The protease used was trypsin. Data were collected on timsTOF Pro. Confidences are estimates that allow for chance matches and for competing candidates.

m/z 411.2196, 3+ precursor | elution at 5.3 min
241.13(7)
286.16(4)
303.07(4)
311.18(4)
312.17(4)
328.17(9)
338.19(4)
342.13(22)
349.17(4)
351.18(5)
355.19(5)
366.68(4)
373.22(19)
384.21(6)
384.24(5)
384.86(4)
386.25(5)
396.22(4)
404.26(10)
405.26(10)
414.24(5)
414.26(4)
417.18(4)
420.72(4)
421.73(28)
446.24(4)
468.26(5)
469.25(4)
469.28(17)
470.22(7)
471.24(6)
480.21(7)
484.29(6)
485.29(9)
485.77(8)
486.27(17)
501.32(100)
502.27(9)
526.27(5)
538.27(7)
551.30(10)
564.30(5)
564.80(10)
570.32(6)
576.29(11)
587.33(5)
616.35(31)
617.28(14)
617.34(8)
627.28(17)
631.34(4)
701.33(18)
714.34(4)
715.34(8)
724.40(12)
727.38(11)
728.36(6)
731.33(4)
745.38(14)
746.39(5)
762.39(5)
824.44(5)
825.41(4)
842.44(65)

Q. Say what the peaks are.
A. 404.26 y3, 501.32 y4, 616.35 y5, 745.38 y6, 842.44 y7, 421.73 y7++, 485.77 y8++, 731.33 b6, 386.25 y3-H2O, 484.29 y4-NH3, 727.38 y6-H2O, 728.36 y6-NH3, 824.44 y7-H2O, 825.41 y7-NH3, 469.25 b4-H2O, 373.22 internal-FKP, 470.22 internal-KPED, 502.27 internal-FKPE

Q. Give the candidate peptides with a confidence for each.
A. NFKPEDPTRK
How sure: almost certain, 99%

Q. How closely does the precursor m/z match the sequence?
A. Since the calculated m/z is 411.2192, the error works out to +1.0 ppm.